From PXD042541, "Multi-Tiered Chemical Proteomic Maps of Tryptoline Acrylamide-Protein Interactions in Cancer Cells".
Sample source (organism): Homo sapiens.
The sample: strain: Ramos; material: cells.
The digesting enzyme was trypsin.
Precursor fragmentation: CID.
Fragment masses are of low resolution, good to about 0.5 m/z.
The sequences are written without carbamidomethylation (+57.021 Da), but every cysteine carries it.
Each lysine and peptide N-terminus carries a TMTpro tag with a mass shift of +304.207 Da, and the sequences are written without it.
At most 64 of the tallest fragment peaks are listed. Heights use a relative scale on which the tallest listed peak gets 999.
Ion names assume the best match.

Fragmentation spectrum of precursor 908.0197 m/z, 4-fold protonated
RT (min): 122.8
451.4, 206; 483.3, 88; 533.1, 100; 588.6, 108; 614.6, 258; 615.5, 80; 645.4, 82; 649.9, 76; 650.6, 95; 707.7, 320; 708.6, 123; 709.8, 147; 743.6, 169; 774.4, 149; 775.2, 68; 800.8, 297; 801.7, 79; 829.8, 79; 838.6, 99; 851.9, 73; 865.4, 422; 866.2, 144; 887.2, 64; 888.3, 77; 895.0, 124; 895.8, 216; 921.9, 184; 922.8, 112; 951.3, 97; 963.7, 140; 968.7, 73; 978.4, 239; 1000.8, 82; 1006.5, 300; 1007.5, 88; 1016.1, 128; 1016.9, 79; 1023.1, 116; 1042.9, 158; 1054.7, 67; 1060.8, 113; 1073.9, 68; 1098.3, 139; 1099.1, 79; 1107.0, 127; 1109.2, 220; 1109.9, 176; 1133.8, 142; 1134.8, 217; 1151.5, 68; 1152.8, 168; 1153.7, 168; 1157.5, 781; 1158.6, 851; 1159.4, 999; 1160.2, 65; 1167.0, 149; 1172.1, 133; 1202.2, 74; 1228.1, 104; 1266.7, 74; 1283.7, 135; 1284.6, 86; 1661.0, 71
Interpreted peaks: 451.4: y1, 614.6: y2, 743.6: y3, 588.6: y4++, 774.4: y7++, 895.0: y9++, 951.3: y10++, 483.3: b3++, 533.1: b4++, 649.9: b6++, 707.7: b7++, 800.8: b9++, 865.4: b10++, 921.9: b11++, 978.4: b12++, 1107.0: b14++, 1157.5: y14-H2O++, 1228.1: b16++ or b5, 615.5: y2 isotope
Rank 1: KVEVYADADEILQEEIKEYK (0.99)
Mods: only the fixed ones | Monoisotopic mass: 3628.0394 Da | Precursor error: +2.8 ppm | Explained intensity: 36% | Bonds covered: 14 of 19 | Protein match: E3 ubiquitin-protein ligase BRE1B (RNF40, O75150) | Residues: 924-943 | Measured neutral mass: 3628.050 Da